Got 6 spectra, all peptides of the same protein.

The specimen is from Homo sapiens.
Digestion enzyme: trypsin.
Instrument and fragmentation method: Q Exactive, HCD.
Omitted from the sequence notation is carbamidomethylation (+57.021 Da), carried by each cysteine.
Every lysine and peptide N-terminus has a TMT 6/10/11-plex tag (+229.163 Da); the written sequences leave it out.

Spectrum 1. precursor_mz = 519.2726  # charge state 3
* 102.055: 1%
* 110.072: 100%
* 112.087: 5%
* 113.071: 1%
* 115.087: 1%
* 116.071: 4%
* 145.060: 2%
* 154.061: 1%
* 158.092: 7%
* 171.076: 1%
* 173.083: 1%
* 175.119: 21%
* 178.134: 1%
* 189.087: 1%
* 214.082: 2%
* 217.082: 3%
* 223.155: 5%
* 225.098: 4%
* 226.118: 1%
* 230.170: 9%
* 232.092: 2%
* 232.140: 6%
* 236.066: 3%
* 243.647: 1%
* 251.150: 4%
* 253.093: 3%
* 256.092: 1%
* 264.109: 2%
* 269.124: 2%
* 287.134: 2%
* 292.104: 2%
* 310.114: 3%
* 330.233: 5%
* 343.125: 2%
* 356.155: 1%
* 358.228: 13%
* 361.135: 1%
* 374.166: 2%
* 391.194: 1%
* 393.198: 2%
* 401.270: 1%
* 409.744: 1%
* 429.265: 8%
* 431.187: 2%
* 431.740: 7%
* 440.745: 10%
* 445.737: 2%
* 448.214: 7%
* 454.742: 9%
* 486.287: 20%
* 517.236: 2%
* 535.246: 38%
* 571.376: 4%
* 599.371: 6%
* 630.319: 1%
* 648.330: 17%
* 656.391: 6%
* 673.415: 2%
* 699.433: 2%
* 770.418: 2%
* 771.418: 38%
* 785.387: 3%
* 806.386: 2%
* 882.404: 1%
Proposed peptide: QAGLGN(deam)HLSGSER (confident, 99%)
Interpreted peaks: 110.072 imm. H | 535.246 y5 | 771.418 b6 | 175.119 y1 | 486.287 b3 | 648.330 y6 | 358.228 b1 | 230.170 intact tag | 454.742 b7^2+ | 429.265 b2 | 448.214 y4 | 158.092 y1-17 | 656.391 b5 | 599.371 b4 | 223.155 int HL-28 | 112.087 imm. R-17 | 330.233 a1 | 251.150 int HL | 225.098 int N(deam)H-28 | 571.376 a4 | 785.387 y7 | 217.082 int SE | 253.093 int N(deam)H | 310.114 int GN(deam)H | 393.198 y7^2+ | 445.737 b7-18^2+ | 232.092 int SGS | 287.134 y2-17 | 517.236 y5-18 | 431.187 y4-17 | 374.166 y3-17 | 145.060 int SG | 214.082 int SGS-18 | 401.270 a2 | 630.319 y6-18 | 361.135 int SGSE | 102.055 imm. E | 882.404 y8-18 | 189.087 int SE-28 | 391.194 y3

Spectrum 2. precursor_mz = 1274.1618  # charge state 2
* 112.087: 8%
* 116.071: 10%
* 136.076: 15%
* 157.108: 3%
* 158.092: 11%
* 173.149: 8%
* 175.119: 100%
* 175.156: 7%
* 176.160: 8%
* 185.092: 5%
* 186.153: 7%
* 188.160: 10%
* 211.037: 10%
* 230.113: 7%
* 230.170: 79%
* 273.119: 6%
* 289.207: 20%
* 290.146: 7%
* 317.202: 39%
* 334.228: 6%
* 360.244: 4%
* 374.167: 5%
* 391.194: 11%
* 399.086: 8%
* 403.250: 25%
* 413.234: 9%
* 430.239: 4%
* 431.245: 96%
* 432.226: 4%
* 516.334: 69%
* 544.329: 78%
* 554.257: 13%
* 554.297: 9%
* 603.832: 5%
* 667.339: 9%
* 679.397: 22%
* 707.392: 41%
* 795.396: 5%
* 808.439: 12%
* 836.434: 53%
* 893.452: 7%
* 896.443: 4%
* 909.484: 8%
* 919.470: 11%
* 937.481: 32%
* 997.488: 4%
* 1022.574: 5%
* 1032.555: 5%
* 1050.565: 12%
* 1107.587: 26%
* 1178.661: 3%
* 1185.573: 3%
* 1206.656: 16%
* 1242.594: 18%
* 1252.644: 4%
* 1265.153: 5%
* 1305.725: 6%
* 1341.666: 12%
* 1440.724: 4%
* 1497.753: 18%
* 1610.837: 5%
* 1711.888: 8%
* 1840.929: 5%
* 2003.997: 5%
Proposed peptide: SNLYETLGVVGSTTTQLYTDR (confident, 99%)
Interpreted peaks: 175.119 y1 | 431.245 b2 | 230.170 intact tag | 544.329 b3 | 516.334 a3 | 836.434 b5 | 707.392 b4 | 317.202 b1 | 937.481 b6 | 1107.587 b8 | 403.250 a2 | 679.397 a4 | 289.207 a1 | 1242.594 y11 | 1497.753 y14 | 1206.656 b9 | 136.076 imm. Y | 554.257 y4 | 1050.565 b7 | 808.439 a5 | 1341.666 y12 | 158.092 y1-17 | 919.470 b6-18 | 391.194 y3 | 667.339 y5 | 413.234 b2-18 | 909.484 a6 | 1711.888 y16 | 112.087 imm. R-17 | 230.113 int TQ | 290.146 y2 | 1305.725 b10 | 273.119 y2-17 | 1610.837 y15 | 1840.929 y17 | 795.396 y6 | 1032.555 b7-18 | 1022.574 a7 | 2003.997 y18 | 1265.153 prec-18^2+ | 374.167 y3-17 | 896.443 y7 | 997.488 y8 | 1440.724 y13 | 157.108 y1-18 | 1185.573 y10 | 1178.661 a9

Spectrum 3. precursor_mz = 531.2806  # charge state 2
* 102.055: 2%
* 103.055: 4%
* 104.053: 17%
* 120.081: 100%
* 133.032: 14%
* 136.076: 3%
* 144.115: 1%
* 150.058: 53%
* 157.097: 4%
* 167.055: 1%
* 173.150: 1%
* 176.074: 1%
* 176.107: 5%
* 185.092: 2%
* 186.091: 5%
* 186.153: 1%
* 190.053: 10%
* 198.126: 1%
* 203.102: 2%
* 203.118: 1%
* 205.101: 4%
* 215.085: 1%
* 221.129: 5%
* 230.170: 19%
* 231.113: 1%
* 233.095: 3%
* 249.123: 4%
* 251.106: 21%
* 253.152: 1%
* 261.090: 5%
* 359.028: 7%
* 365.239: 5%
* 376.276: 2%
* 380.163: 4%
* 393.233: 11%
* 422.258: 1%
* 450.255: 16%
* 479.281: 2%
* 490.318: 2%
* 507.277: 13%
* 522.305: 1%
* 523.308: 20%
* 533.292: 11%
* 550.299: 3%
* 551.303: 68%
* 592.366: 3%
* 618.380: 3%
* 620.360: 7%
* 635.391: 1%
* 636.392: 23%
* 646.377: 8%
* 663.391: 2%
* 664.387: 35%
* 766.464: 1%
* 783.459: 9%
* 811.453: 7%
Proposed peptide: YGTLFTM (confident, 99%)
Interpreted peaks: 120.081 imm. F | 551.303 b3 | 150.058 y1 | 664.387 b4 | 636.392 a4 | 251.106 y2 | 523.308 a3 | 230.170 intact tag | 104.053 imm. M | 450.255 b2 | 533.292 b3-18 | 393.233 b1 | 783.459 a5 | 646.377 b4-18 | 811.453 b5 | 221.129 int FT-28 | 365.239 a1 | 249.123 int FT | 380.163 y3-18 | 136.076 imm. Y | 233.095 y2-18 | 231.113 int FT-18 | 422.258 a2

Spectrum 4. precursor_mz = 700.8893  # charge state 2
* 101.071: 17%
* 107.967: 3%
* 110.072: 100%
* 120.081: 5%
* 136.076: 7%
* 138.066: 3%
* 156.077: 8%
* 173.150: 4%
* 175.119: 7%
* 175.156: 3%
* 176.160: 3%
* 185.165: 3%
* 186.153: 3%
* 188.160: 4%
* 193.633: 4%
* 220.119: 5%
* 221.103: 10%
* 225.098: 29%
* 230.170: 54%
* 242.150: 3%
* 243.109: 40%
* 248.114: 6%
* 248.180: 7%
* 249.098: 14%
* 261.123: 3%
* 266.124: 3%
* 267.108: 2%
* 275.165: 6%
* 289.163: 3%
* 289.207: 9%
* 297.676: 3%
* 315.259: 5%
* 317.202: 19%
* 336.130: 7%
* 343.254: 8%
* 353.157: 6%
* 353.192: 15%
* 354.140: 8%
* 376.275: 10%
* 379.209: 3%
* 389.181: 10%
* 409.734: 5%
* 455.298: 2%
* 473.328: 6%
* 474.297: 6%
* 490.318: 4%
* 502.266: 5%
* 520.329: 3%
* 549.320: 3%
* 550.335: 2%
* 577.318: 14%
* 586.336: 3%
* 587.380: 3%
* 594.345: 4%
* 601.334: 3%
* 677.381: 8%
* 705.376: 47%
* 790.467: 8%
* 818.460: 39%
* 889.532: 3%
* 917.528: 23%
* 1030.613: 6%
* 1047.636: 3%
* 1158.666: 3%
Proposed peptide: SPYQLVLQHS (confident, 99%)
Interpreted peaks: 110.072 imm. H | 230.170 intact tag | 705.376 b4 | 243.109 y2 | 818.460 b5 | 225.098 y2-18 | 917.528 b6 | 317.202 b1 | 101.071 imm. Q | 577.318 b3 | 389.181 int PYQ | 289.207 a1 | 790.467 a5 | 354.140 y3-17 | 677.381 a4 | 136.076 imm. Y | 353.157 y3-18 | 1030.613 b7 | 502.266 int PYQL | 1158.666 b8 | 242.150 int QL | 601.334 int PYQLV | 266.124 int QH | 889.532 a6 | 549.320 a3 | 261.123 int PY | 379.209 int LQH

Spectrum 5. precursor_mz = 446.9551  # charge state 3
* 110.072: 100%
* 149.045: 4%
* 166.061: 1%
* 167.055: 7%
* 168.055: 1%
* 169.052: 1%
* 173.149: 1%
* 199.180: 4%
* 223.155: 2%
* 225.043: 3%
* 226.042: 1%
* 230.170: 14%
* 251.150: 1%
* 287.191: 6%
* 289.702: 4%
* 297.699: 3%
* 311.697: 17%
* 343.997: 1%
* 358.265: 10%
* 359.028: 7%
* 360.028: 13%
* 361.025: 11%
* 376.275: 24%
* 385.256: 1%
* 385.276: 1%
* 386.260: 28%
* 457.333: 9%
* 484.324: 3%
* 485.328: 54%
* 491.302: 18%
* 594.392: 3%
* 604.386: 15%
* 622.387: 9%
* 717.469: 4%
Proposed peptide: GVVHLIDK (confident, 99%)
Interpreted peaks: 110.072 imm. H | 485.328 b3 | 386.260 b2 | 376.275 y1 | 491.302 y2 | 311.697 b4^2+ | 604.386 y3 | 230.170 intact tag | 358.265 a2 | 622.387 b4 | 457.333 a3 | 287.191 b1 | 717.469 y4 | 594.392 a4 | 223.155 int HL-28 | 251.150 int HL

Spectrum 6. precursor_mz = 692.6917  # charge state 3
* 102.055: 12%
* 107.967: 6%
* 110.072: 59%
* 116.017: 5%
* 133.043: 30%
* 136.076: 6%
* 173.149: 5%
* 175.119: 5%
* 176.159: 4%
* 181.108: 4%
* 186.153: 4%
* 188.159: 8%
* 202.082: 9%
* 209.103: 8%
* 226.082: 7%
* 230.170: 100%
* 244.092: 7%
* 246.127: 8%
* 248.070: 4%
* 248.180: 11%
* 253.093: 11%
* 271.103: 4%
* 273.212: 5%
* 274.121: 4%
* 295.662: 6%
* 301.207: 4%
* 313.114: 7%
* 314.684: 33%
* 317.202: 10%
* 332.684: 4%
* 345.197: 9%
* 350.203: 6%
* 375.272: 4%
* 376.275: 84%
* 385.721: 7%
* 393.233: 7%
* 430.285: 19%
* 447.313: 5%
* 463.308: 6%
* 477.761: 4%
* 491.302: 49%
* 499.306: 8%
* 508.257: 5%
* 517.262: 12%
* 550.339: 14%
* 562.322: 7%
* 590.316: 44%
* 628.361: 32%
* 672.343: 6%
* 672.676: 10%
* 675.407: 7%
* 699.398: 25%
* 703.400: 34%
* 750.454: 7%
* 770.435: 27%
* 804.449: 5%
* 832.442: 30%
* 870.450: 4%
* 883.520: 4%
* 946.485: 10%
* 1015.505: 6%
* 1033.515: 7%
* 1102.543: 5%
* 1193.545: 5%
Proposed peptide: SLCIENSCIAAHDK (confident, 99%)
Interpreted peaks: 230.170 intact tag | 376.275 y1 | 110.072 imm. H | 491.302 y2 | 590.316 b3 | 703.400 b4 | 314.684 y3^2+ | 628.361 y3 | 133.043 imm. C(cam) | 832.442 b5 | 770.435 y5 | 699.398 y4 | 430.285 b2 | 102.055 imm. E | 253.093 int HD | 317.202 b1 | 946.485 b6 | 202.082 int NS | 246.127 int LC-28 | 209.103 int AH | 244.092 int EN | 385.721 y5^2+ | 675.407 a4 | 562.322 a3 | 1033.515 b7 | 226.082 int EN-18 | 350.203 y4^2+ | 1015.505 b7-18 | 1193.545 b8 | 804.449 a5 | 883.520 y6 | 181.108 int AH-28 | 248.070 int SC | 274.121 int LC

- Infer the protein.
  Transforming growth factor-beta-induced protein ig-h3 (TGFBI, Q15582).

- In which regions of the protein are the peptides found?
  SPYQLVLQHS (28-37), SNLYETLGVVGSTTTQLYTDR (104-124), GVVHLIDK (227-234), QAGLGNHLSGSER (397-409), SLCIENSCIAAHDK (471-484), YGTLFTM (488-494).

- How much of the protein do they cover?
  73 out of 683 residues (11%).